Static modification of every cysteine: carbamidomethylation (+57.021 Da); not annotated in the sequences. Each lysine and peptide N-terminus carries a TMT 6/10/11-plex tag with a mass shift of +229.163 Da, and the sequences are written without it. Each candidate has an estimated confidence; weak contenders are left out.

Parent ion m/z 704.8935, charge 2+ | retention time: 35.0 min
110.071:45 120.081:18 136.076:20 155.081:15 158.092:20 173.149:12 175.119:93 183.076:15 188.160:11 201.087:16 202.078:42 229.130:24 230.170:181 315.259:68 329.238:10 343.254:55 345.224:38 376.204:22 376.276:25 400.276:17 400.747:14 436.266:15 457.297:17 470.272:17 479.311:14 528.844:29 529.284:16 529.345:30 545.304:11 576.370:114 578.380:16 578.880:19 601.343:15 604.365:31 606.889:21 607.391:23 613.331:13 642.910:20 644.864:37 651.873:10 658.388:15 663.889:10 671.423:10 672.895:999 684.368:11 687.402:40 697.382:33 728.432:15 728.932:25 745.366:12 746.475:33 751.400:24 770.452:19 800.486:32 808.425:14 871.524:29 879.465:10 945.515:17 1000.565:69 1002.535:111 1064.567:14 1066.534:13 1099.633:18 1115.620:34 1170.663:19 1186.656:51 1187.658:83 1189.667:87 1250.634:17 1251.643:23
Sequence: IGGFM[Oxidation]IAEVAR 90%
Chemical formula: C60[13C]4H106N15[15N]O17S; Calculated mass: 1407.7747 Da; Cleavages seen: 8 of 10; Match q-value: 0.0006
Labelled peaks: imm F at 120.08, y1-NH3 at 158.09, y1 at 175.12, y2-NH3 at 229.13, tag ion at 230.17, a1 at 315.26, b1 at 343.25, y3 at 345.22, b2 at 400.28, b3 at 457.30, y5 at 545.30, a4 at 576.37, b4 at 604.37, y6 at 658.39, parent-CH4SO++ at 672.90, b5-CH4SO at 687.40, b5 at 751.40, b6-CH4SO at 800.49, b7-CH4SO at 871.52, y9-CH4SO at 945.52, b8-CH4SO at 1000.57, y10-CH4SO at 1002.54, b8 at 1064.57, y10 at 1066.53, b9-CH4SO at 1099.63

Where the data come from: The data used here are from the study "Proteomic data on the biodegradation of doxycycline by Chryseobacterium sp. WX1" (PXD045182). This one is from Chryseobacterium sp. P567. The sample: strain: WX1; material: cells; time: 24 h; medium: doxycycline degradation medium. Digest: trypsin. MS/MS on Orbitrap Exploris 480, fragmentation by HCD.